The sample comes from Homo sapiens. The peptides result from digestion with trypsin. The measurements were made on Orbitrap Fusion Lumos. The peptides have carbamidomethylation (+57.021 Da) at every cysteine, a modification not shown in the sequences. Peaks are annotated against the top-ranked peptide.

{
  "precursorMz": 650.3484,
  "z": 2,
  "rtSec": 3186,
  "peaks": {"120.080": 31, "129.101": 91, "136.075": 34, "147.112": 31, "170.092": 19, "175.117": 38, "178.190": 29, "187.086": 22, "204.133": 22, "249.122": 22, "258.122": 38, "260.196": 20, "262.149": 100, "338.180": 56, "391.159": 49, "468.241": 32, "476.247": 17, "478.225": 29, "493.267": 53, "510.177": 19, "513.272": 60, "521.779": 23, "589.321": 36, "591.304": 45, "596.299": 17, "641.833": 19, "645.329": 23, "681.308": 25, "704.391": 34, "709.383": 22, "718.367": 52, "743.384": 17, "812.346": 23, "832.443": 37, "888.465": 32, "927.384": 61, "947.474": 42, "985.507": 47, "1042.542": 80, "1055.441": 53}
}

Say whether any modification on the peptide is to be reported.
Yes. Mods: cyclisation to pyroglutamate on the N-terminus.

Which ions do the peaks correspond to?
* 175.117 = y1 +R
* 262.149 = y2 +S
* 478.225 = y4 +TD
* 591.304 = y5 +L
* 704.391 = y6 +I
* 832.443 = y7 +Q
* 947.474 = y8 +D
* 468.241 = b4
* 596.299 = b5 +Q
* 709.383 = b6 +I
* 641.833 = precursor-NH3 2+

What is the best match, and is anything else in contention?
[-17.0265]-QIKDQILTDSR (prob. 99%)

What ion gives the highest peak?
Ion: y2. m/z: 262.149. Corresponds to the last 2 residues (SR), charge 1+.

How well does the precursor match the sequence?
The deviation from the calculated m/z of 650.3488 is -0.6 ppm.

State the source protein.
WASH complex subunit 5 (WASHC5, Q12768), residues 394 to 404.